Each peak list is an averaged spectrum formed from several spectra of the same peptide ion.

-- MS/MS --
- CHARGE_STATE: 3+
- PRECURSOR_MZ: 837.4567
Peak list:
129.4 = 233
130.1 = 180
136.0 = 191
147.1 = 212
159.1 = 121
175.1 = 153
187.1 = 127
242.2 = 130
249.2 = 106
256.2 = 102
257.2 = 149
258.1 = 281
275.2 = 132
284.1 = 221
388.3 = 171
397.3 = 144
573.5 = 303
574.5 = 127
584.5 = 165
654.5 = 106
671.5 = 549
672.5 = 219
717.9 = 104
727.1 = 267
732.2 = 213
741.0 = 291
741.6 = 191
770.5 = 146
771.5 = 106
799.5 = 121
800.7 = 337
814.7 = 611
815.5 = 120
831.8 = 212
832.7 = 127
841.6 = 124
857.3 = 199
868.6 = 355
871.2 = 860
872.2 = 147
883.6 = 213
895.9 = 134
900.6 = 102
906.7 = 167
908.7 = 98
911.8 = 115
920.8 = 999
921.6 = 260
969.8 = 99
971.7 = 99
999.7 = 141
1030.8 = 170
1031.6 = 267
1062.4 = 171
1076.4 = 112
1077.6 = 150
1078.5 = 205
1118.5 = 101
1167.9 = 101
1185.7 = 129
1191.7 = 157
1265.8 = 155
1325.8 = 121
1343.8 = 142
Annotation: 147.1 (y1), 275.2 (y2), 388.3 (y3), 671.5 (y5), 770.5 (y6), 883.6 (y7), 1030.8 (y8), 1167.9 (y9), 1325.8 (y11), 969.8 (y17++), 573.5 (b5), 799.5 (b7), 900.6 (b8), 999.7 (b9), 1185.7 (b11), 1343.8 (b13), 741.0 (b14++), 814.7 (b15++), 871.2 (b16++), 920.8 (b17++), 1062.4 (b19++), 257.2 (y2-H2O), 258.1 (y2-NH3), 584.5 (y9++ or b11-H2O++), 654.5 (y5-NH3 or y11-H2O++), 831.8 (parent-H2O+++), 159.1 (imm W)
Peptide call: FRGVLPETVGEGTHFLVPWLQK
Match confidence: 99%
Competing matches: n/a
Modified residues: none
Share of listed intensity explained: 52%
Bond coverage: 13 of 21
Stretches of unproven order: F1-L5, P6-E7, G10-E11, G12-T13, P18-W19

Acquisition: In terms of species, the sample is from Zea mays. Fragmentation = HCD. Fragment tolerance: 0.5 m/z.